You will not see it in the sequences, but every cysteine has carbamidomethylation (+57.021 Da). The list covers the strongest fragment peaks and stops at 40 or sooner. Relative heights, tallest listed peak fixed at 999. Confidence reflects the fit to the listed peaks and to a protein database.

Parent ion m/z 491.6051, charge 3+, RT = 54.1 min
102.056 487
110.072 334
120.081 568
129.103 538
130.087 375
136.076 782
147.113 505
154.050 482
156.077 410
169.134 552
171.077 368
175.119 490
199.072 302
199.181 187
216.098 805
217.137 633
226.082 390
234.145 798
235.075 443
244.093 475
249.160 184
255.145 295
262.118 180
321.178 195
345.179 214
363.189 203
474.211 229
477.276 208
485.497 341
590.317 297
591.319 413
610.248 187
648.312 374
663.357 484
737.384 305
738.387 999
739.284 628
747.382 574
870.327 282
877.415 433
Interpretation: IIHGNQIATNGVVH
Est. probability: 0.60
Lower-ranked matches: -
Neutral mass: 1471.793 Da
Peaks accounted for: 110.072 -> immonium H, 156.077 -> y(1)+, 199.181 -> a(2)+, 255.145 -> y(2)+, 663.357 -> b(6)+

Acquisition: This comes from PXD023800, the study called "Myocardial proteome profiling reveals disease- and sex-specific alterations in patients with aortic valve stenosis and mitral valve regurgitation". Sample source (organism): Homo sapiens. Experimental condition: run type: pooled QC; method: Q Exactive HF-X, label-free data-dependent acquisition, unfractionated. Digestion protease: trypsin. Fragmentation: HCD.